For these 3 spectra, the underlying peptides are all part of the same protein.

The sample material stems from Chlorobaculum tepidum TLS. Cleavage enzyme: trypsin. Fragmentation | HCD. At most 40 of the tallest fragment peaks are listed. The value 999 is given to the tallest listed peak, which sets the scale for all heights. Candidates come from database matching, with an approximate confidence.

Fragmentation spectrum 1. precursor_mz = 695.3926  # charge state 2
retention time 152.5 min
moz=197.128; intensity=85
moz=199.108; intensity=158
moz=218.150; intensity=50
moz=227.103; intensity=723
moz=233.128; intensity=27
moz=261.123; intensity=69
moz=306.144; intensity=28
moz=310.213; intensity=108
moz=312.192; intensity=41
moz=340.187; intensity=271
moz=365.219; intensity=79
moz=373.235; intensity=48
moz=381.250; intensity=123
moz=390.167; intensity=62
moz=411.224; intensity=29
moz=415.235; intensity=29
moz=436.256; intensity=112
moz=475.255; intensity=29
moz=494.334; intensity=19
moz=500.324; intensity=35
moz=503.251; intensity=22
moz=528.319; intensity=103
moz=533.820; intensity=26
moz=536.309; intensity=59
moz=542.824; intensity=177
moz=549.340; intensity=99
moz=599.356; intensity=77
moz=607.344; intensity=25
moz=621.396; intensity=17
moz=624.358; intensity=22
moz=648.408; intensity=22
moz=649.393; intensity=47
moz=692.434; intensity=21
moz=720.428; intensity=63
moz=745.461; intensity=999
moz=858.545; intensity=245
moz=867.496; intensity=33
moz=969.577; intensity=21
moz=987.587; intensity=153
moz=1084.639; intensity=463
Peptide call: AAYPEIPVIAFAK
Certainty: 99%
Fragment matches: 218.15 [y2], 365.22 [y3], 436.26 [y4], 549.34 [y5], 648.41 [y6], 745.46 [y7], 373.24 [y7++], 858.55 [y8], 987.59 [y9], 1084.64 [y10], 542.82 [y10++], 624.36 [y11++], 306.14 [b3], 969.58 [y9-H2O], 533.82 [y10-H2O++], 197.13 [PV internal], 199.11 [PE-CO internal], 227.10 [PE internal], 233.13 [YP-CO internal], 261.12 [YP internal], 310.21 [IPV internal], 340.19 [PEI internal], 381.25 [PVIA internal], 390.17 [YPE internal], 503.25 [YPEI internal], 528.32 [PVIAF internal], 536.31 [PEIPV internal], 599.36 [PVIAFA internal], 649.39 [PEIPVI internal]

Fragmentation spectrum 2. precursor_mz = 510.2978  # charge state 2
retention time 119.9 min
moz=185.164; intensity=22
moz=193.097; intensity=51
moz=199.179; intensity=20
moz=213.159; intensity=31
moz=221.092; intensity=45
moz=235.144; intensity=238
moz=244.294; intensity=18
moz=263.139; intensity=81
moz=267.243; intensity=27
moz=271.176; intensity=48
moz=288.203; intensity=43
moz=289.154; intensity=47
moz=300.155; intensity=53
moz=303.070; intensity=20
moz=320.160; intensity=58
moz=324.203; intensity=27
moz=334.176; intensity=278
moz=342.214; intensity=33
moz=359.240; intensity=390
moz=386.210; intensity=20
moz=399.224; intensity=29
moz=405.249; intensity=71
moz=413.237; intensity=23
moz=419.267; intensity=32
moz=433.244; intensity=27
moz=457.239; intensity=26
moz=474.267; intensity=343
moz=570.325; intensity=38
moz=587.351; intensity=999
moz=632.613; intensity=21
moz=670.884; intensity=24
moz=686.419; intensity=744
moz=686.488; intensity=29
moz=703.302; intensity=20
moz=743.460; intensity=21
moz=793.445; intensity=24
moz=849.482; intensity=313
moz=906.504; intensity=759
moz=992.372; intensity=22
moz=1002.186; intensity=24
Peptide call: LGYVLDAIR
Certainty: 99%
Fragment matches: 288.20 [y2], 359.24 [y3], 474.27 [y4], 587.35 [y5], 686.42 [y6], 849.48 [y7], 906.50 [y8], 334.18 [b3], 433.24 [b4], 271.18 [y2-NH3], 342.21 [y3-NH3], 457.24 [y4-NH3], 570.33 [y5-NH3], 405.25 [a4], 185.16 [VL-CO internal], 193.10 [GY-CO internal], 213.16 [VL internal], 221.09 [GY internal], 235.14 [YV-CO internal], 263.14 [YV internal], 300.16 [LDA internal], 320.16 [GYV internal], 399.22 [VLDA internal], 413.24 [LDAI internal]

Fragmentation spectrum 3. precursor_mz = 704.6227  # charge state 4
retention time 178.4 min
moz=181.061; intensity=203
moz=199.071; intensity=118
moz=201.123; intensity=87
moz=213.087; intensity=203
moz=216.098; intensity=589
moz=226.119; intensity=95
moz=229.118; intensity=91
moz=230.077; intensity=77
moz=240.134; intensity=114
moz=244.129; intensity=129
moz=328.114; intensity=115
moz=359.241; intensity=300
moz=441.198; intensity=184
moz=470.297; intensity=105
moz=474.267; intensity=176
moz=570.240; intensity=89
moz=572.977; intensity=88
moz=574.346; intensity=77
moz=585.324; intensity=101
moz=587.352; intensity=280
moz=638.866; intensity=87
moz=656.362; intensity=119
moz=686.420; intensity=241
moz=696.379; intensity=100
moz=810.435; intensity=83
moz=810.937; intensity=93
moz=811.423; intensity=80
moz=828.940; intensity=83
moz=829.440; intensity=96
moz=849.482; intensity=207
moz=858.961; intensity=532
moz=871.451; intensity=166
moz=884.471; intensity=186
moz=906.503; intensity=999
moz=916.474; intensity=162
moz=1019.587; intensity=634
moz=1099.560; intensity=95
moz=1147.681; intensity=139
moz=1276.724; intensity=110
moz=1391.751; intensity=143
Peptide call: SQADIDKLIDPDIDEKLGYVLDAIR
Certainty: 99%
Fragment matches: 359.24 [y3], 474.27 [y4], 587.35 [y5], 686.42 [y6], 849.48 [y7], 906.50 [y8], 1019.59 [y9], 1147.68 [y10], 574.35 [y10++], 1276.72 [y11], 638.87 [y11++], 1391.75 [y12], 696.38 [y12++], 810.44 [y14++], 858.96 [y15++], 572.98 [y15+++], 916.47 [y16++], 216.10 [b2], 871.45 [b8], 1099.56 [b10], 199.07 [b2-NH3], 201.12 [DI-CO internal], 213.09 [DP internal], 229.12 [DI internal], 244.13 [DK internal], 328.11 [DPD internal], 441.20 [IDPD internal], 470.30 [IDKL internal], 570.24 [PDIDE internal], 810.94 [y14++ iso1]

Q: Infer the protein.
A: Uroporphyrinogen decarboxylase (hemE, Q8KAW2).

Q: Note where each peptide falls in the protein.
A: SQADIDKLIDPDIDEKLGYVLDAIR (102-126), LGYVLDAIR (118-126), AAYPEIPVIAFAK (233-245).

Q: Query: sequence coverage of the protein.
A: Of 351 residues, they cover 38 (11%).